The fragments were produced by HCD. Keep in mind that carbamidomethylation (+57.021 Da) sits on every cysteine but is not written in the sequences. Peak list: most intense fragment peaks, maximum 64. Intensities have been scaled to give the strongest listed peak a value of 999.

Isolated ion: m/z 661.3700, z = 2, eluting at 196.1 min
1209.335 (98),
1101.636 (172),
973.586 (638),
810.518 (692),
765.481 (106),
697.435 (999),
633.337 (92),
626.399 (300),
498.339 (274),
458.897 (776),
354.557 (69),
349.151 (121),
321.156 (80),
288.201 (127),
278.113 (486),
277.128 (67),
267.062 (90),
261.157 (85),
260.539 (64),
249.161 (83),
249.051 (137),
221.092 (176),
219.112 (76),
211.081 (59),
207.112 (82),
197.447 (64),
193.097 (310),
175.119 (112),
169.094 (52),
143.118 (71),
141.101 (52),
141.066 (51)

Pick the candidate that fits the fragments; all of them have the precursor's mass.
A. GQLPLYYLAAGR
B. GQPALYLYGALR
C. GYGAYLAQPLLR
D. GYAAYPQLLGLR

C (GYGAYLAQPLLR).

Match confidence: secure
Ions assigned:
175.119  y1
193.097  a2
221.092  b2
278.113  b3
288.201  y2
321.156  a4
349.151  b4
498.339  y4
626.399  y5
697.435  y6
810.518  y7
973.586  y8
1101.636  y10